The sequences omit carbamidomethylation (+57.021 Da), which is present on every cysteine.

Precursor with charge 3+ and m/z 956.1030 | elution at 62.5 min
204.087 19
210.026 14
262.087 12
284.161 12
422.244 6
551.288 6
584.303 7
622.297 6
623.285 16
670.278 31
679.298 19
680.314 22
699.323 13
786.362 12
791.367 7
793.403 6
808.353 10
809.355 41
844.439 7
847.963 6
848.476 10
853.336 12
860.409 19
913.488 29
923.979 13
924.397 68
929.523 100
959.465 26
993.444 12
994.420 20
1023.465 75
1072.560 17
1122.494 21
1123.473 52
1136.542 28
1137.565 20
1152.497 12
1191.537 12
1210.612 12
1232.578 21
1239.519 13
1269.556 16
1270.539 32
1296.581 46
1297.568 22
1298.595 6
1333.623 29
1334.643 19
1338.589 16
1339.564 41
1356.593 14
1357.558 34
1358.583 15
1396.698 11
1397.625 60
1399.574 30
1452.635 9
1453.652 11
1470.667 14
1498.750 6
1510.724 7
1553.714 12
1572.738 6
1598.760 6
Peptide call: ADVQAHGEGQEFSITCLVDEEEM[Oxidation]KK
Chance of being right: 0.99
Elemental formula: C119H188N32O46S2
Calculated mass: 2865.2797 Da
Share of listed intensity explained: 46%
Backbone bonds with an ion: 15 of 24
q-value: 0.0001
Protein match: Inter-alpha-trypsin inhibitor heavy chain H1 (ITIH1, P19827)
Location: 525-549
Explained peaks: 262.09 [int(TC)]; 422.24 [y3]; 551.29 [y4]; 622.30 [b6]; 670.28 [b13-17^2+]; 699.32 [y11^2+]; 791.37 [y6-18]; 808.35 [b8]; 809.36 [y6]; 924.40 [y7]; 959.47 [y8-64]; 993.44 [b10]; 1023.47 [y8]; 1072.56 [y9-64]; 1122.49 [b11]; 1136.54 [y9]; 1191.54 [y20^2+]; 1269.56 [b12]; 1296.58 [y10]; 1338.59 [b13-18]; 1339.56 [b13-17]; 1356.59 [b13]; 1397.63 [y11]; 1452.64 [b14-17]; 1510.72 [y12]; 1553.71 [b15-17]

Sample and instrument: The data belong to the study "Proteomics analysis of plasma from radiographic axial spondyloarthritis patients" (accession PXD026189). Sample species: Homo sapiens. Sample conditions: material: depleted plasma; time: baseline; treatment: none (pre-treatment); clinical group: axial spondyloarthritis, non-responder. The enzyme used for digestion was trypsin. Spectra were acquired on Q Exactive HF.